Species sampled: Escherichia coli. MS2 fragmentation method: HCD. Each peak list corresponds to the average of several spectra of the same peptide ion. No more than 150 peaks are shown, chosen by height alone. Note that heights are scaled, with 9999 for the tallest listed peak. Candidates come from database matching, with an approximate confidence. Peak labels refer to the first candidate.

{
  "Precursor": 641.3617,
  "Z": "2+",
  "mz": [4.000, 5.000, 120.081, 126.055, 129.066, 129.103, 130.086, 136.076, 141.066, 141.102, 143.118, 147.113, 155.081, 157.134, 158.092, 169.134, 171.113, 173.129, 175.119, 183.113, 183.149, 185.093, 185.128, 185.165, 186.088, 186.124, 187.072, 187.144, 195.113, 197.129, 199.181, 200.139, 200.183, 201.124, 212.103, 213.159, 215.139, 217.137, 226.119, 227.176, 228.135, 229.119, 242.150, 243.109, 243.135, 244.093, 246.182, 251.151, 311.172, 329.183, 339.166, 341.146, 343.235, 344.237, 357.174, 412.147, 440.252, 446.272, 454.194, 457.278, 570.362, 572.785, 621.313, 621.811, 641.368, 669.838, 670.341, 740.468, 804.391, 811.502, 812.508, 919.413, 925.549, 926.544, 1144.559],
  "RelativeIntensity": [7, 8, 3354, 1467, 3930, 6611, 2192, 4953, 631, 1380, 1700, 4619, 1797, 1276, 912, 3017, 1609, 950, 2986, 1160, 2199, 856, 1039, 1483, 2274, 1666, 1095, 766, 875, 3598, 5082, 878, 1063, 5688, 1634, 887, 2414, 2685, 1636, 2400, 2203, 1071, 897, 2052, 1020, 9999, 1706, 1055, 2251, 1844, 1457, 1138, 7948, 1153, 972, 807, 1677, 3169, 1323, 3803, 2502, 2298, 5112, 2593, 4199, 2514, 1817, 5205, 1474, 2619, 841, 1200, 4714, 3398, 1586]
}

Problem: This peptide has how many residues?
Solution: The peptide has 13 residues.

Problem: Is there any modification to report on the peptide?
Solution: The answer is no.

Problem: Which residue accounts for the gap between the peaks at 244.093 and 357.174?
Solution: Taking the difference yields 113.081, in agreement with leucine or isoleucine (L/I), residue mass 113.084.

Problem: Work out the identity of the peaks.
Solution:
mz,ion
147.11,y1 +K
246.18,y2 +V
343.24,y3 +P
457.28,y4 +N
570.36,y5 +I
740.47,y7 +GI
811.50,y8 +A
925.55,y9 +N
129.07,b2 +GA
244.09,b3 +D
357.17,b4 +I
129.10,y1-H2O
130.09,y1-NH3
440.25,y4-NH3
339.17,b4-H2O
454.19,b5-NH3
329.18,a4
641.37,prec 2+
242.15,internal AGI
243.11,internal NAG
311.17,internal NPV
344.24,y3 isotope
812.51,y8 isotope
926.54,y9 isotope

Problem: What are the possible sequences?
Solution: GADINAGIINPVK (almost certain)